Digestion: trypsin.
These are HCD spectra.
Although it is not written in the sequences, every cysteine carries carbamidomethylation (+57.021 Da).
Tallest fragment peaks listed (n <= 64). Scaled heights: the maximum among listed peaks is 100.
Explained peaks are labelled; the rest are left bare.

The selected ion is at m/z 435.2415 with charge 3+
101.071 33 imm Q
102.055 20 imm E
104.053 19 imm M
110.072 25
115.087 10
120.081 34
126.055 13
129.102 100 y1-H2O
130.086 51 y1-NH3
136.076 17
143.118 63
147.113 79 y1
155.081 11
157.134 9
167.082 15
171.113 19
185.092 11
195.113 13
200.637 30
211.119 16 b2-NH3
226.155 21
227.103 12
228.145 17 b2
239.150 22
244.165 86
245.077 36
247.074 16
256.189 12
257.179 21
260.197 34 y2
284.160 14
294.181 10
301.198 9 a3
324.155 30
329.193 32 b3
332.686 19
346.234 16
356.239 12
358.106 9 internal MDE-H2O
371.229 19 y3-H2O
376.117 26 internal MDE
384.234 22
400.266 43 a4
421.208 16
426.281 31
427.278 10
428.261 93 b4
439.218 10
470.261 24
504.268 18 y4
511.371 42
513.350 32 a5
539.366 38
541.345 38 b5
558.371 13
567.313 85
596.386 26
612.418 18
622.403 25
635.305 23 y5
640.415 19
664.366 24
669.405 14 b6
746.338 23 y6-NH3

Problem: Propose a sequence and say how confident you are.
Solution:
  ARTVLQMDELK - 0.99
Probable co-eluting peptide: VRLGLTPPPEPK/3 at m/z 435.26, with y2 244.165, b4 426.281, y4 470.261, b5 539.366, y5 567.313, b6 640.415, y6 664.366